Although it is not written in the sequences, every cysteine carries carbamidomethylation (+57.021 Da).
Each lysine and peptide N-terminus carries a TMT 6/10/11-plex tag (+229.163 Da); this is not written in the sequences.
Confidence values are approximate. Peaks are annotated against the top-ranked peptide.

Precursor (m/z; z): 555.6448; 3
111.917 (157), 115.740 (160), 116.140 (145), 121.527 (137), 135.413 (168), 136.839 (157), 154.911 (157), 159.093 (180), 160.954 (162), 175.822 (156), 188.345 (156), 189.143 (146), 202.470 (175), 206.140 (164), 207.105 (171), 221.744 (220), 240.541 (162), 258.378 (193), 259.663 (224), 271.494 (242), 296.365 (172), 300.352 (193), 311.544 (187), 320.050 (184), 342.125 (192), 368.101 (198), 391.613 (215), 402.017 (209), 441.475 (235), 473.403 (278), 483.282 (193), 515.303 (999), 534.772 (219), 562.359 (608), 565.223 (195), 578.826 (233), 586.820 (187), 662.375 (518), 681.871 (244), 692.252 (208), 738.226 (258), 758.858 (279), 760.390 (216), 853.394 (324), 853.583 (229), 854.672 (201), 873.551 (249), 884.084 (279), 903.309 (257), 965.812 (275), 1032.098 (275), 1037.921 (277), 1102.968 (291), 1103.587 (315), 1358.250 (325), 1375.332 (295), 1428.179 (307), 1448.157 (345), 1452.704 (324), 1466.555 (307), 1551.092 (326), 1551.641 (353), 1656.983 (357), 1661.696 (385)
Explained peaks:
159.093  immonium W
515.303  b3
562.359  y2
662.375  b4
1103.587  b8
Best candidate: GLDFPASWWK
Est. probability: 85%
Not ruled out: nothing close
Molecular formula: C76[13C]8H119N15[15N]2O18; Precursor mass error: -0.1 ppm; Matched intensity: 16%; Cleavages seen: 3 of 9; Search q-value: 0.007; Protein: EF-hand domain-containing protein (MGAL_10B051891, A0A8B6DN95); Residues: 314-323; Precursor neutral mass: 1663.913 Da

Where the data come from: The sample was obtained from Mytilus galloprovincialis. Recorded for this sample: run type: fraction series; material: gills; mixed conditions: control, solvent control (acetone) and TDCPP 10 µg/L at 7 and 28 days; extract: high pH reversed-phase peptide fraction; fraction: fraction 8. For digestion, trypsin was used. The data come from LTQ Orbitrap Elite.